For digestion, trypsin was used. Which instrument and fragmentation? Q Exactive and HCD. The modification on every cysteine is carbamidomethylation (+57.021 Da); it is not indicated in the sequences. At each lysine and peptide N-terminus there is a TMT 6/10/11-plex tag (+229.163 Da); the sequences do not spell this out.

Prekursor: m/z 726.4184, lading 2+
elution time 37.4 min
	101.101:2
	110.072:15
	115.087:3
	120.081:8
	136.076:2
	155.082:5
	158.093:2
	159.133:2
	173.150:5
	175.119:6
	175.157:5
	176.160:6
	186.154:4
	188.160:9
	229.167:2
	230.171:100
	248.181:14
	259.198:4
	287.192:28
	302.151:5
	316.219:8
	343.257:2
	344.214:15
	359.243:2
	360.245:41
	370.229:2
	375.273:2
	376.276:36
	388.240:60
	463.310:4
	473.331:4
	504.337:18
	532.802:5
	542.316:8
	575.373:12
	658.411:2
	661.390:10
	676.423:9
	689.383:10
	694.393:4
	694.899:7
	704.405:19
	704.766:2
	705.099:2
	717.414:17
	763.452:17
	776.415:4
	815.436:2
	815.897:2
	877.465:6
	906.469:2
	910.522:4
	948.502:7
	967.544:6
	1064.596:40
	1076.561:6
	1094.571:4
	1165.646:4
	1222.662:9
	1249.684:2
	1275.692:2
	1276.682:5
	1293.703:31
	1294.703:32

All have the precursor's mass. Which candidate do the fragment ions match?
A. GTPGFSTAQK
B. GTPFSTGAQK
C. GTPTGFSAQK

Choose A, GTPGFSTAQK. How many b and y ions does each candidate match? 18 for A, 12 for B and 12 for C.

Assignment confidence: 99%
Peak annotations: 230.171 whole tag | 388.240 b2+ | 360.245 a2+ | 1064.596 y8+ | 376.276 y1+ | 287.192 b1+ | 504.337 y2+ | 763.452 y5+ | 717.414 precursor-H2O++ | 575.373 y3+ | 689.383 b5+ | 661.390 a5+ | 676.423 y4+ | 120.081 immonium F | 542.316 b4+ | 948.502 b8+ | 877.465 b7+ | 967.544 y7+ | 1076.561 b9+ | 155.082 PG internal | 302.151 PGF internal | 532.802 y8++ | 776.415 b6+ | 910.522 y6+ | 259.198 a1+ | 1165.646 y9+ | 370.229 b2-H2O+ | 658.411 y4-H2O+